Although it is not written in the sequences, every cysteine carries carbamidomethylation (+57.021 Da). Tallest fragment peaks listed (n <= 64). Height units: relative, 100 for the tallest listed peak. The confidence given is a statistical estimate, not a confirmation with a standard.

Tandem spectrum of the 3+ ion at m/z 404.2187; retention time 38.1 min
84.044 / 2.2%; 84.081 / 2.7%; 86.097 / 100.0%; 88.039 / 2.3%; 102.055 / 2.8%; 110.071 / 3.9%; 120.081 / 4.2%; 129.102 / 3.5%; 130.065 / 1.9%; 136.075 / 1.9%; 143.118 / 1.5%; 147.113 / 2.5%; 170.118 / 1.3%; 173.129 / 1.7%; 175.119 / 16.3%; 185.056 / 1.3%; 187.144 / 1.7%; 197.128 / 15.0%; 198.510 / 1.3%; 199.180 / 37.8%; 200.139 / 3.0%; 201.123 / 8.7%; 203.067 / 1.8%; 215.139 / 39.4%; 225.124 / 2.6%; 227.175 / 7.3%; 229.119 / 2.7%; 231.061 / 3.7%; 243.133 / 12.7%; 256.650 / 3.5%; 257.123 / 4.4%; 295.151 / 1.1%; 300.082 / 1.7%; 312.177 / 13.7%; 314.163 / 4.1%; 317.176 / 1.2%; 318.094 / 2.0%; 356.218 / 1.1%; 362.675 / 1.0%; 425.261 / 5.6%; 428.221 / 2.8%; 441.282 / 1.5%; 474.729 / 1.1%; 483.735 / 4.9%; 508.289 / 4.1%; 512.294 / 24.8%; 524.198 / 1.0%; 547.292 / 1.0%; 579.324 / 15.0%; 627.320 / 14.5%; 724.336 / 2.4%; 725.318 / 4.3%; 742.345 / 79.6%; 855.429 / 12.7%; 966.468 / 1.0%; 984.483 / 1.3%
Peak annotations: y1 +R (175.119) | y2 +H (312.177) | y3 +I (425.261) | y4 +S (512.294) | y4^2+ (256.650) | y5 +D (627.320) | y5^2+ (314.163) | y6 +N[+0.9840] (742.345) | y7 +I (855.429) | y7^2+ (428.221) | b2 +LL (227.175) | b3 +E (356.218) | y2-17 (295.151) | y6-18 (724.336) | y6-17 (725.318) | y6-18^2+ (362.675) | y8-18 (966.468) | y8-18^2+ (483.735) | a2 (199.180) | SI-28 internal (173.129) | DS-18 internal (185.056) | SI internal (201.123) | DS internal (203.067) | LE-28 internal (215.139) | LE-18 internal (225.124) | IN[+0.9840] internal (229.119) | N[+0.9840]D internal (231.061) | LE internal (243.133) | N[+0.9840]DS-18 internal (300.082) | N[+0.9840]DS internal (318.094) | E-18 immonium (84.044) | L/I immonium (86.097) | D immonium (88.039) | E immonium (102.055) | H immonium (110.071)
Peptide matches:
  LLEIN[+0.9840]DSIHR [very strong, 99%]
Mods: deamidation on N5; Error: -0.9 ppm; Explained intensity: 86%; Cleavages seen: 8 of 9; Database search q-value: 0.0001; Protein match: Uncharacterized protein (SMACR_06414, A0A8S8ZIA6); Residues: 303-312; Organism: Sordaria macrospora; Precursor neutral mass: 1209.634 Da; Order taken from the database: none

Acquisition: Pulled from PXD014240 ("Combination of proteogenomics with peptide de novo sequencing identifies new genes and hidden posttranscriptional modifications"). Biological source: Sordaria macrospora. Sample conditions: strain: R19027 (wild type); genotype: wild type; genome: PRJNA391581; material: mycelium; time: 7 days; medium: BMM liquid medium; method: trypsin digestion, pH 8. The protein sample was treated with trypsin for digestion.